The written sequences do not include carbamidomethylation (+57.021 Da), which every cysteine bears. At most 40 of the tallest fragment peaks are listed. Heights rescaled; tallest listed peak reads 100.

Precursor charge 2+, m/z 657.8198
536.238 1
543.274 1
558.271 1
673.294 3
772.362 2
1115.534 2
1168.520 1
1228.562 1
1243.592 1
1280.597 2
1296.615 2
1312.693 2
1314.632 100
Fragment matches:
* 536.24 = y4
* 673.29 = y5
* 772.36 = y6
* 1115.53 = y8
* 558.27 = y8 2+
* 1243.59 = y9
* 543.27 = b4
* 1168.52 = b9
* 1314.63 = p
Peptide: AQEK[hydroxyisobutyryl]VHEMEK (confidence 40%)
Measured neutral mass: 1313.625 Da

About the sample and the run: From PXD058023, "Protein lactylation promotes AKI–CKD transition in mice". This one is from Mus musculus. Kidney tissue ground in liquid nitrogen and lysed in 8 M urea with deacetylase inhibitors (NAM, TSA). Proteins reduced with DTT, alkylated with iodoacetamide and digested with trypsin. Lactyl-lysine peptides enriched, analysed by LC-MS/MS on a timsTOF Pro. Sample details: material: kidney. The digesting enzyme was trypsin. The mass spectrometer used for acquisition was timsTOF Pro. Peaks come from MaxQuant's processed lists, in which most multiply charged fragments are given as 1+.